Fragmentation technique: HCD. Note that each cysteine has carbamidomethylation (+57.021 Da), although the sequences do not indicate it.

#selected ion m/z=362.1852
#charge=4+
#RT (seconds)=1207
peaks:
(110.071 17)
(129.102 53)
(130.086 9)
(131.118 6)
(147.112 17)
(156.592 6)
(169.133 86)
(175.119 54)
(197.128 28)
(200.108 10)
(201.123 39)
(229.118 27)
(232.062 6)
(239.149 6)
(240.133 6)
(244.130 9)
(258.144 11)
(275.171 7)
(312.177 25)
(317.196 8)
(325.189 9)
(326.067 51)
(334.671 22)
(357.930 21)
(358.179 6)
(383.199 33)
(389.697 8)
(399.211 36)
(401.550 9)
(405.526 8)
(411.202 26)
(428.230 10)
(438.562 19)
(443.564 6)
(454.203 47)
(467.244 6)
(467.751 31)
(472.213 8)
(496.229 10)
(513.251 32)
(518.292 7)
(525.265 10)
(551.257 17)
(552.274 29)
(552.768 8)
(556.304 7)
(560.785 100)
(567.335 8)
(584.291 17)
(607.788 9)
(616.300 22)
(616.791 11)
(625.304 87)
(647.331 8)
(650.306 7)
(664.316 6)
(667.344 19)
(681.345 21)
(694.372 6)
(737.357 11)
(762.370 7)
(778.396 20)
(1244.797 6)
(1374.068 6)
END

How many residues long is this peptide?
Number of residues: 13.

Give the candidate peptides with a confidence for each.
PVEADRPPANSHR
Probability correct: 99%

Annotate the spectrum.
560.785,y10^2
625.304,y11^2
169.133,a2
175.119,y1
201.123,int VE-CO
399.211,y3
383.199,b7^2
513.251,y4
467.751,y8^2
552.274,y10-NH3^2
197.128,b2
229.118,int VE
312.177,y2
616.300,y11-H2O^2
334.671,b6^2
357.930,parent-NH3^4
681.345,y6
778.396,y7
110.071,immonium H
584.291,y5
616.791,y11-NH3^2
496.229,y4-NH3
525.265,y9^2
200.108,y3^2
472.213,int EADR
389.697,y7^2
467.244,b9^2
358.179,parent-NH3^4 isotope
156.592,y2^2
664.316,y6-NH3